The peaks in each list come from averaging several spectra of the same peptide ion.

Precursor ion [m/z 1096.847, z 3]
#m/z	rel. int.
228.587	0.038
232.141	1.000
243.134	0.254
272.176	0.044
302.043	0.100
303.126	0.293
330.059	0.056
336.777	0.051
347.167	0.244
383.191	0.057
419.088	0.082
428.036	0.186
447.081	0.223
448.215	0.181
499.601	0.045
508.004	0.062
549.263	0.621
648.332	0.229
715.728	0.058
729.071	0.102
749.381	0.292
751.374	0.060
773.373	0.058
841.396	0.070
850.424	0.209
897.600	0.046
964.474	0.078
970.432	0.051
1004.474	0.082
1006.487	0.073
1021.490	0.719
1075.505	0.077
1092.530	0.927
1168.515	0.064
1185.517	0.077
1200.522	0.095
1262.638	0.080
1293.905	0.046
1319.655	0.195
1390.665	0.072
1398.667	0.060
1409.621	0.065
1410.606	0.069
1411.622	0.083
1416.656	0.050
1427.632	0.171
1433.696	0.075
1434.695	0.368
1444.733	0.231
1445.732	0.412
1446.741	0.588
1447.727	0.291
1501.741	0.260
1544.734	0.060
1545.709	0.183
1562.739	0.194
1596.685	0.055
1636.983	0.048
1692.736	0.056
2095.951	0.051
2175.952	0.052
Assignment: LELGPDSEENTGGQWIQN[+0.9840]GGIAGNTTVTTN[+0.9840]GR
Probability correct: 99%
Molecular formula: C136H214N40O55
Share of listed intensity explained: 63%
Backbone bonds with an ion: 19 of 31
Order not fixed by the main ion series: L1-E2, L3-E8, N10-T11, G12-Q14, W15-I16, G20-I21, G31-R32
Ions assigned:
y2: 232.141
b2: 243.134
y3: 347.167
int(LGPD): 383.191
y4: 448.215
y5: 549.263
y6: 648.332
y7: 749.381
b8: 841.396
y8: 850.424
y9: 964.474
b9: 970.432
y10-NH3: 1004.474
y10: 1021.490
y11-NH3: 1075.505
y11: 1092.530
b11: 1185.517
y13: 1262.638
y14: 1319.655
b14-H2O: 1409.621
b14-NH3: 1410.606
b14-NH3 M+1: 1411.622
y15-H2O: 1416.656
b14: 1427.632
y15: 1434.695
y16-H2O: 1544.734
y16-NH3: 1545.709
y16: 1562.739
b15-NH3: 1596.685

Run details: The material is from Escherichia coli. The fragments were produced by HCD.